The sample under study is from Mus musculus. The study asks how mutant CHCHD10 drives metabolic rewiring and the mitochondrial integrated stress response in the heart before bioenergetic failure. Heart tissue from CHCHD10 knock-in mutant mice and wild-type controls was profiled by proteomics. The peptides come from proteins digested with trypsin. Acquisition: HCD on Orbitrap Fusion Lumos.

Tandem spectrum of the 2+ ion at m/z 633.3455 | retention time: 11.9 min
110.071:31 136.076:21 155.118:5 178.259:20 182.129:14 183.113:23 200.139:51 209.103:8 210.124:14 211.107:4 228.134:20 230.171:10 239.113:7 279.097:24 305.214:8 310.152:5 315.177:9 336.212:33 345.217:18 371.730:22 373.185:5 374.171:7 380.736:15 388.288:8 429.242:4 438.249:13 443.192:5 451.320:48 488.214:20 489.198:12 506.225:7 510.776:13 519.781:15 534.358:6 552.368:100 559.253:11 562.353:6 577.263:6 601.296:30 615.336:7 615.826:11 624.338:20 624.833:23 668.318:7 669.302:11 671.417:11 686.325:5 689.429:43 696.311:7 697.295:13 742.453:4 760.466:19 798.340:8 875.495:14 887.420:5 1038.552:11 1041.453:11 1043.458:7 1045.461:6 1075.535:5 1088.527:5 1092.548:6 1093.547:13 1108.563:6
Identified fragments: 451.320 [y1] | 552.368 [y2] | 689.429 [y3] | 760.466 [y4] | 380.736 [y4²⁺] | 875.495 [y5] | 438.249 [y5²⁺] | 1038.552 [y6] | 519.781 [y6²⁺] | 228.134 [b2] | 506.225 [b4] | 577.263 [b5] | 534.358 [y2-H2O] | 671.417 [y3-H2O] | 742.453 [y4-H2O] | 371.730 [y4-H2O²⁺] | 429.242 [y5-H2O²⁺] | 510.776 [y6-H2O²⁺] | 210.124 [b2-H2O] | 211.107 [b2-NH3] | 373.185 [b3-H2O] | 374.171 [b3-NH3] | 488.214 [b4-H2O] | 489.198 [b4-NH3] | 559.253 [b5-H2O] | 696.311 [b6-H2O] | 697.295 [b6-NH3] | 798.340 [b7-NH3] | 200.139 [a2] | 624.338 [p-H2O²⁺] | 624.833 [p-NH3²⁺] | 209.103 [int AH] | 239.113 [int HT] | 279.097 [int YD] | 310.152 [int AHT] | 110.071 [Imm-H] | 136.076 [Imm-Y] | 305.214 [cleaved tag]
Possible identities:
#1 QVYDAHTK(+304.21) [high, 99%]
Theoretical neutral mass: 1264.6736 Da | Precursor mass error: +2.2 ppm | Matched intensity: 70% | Cleavages seen: 6 of 7 | Protein match: Caveolin-1 (Cav1, P49817) | Protein positions: 40-47 | Observed mass: 1264.676 Da | Order not fixed by the main ion series: Q1-V2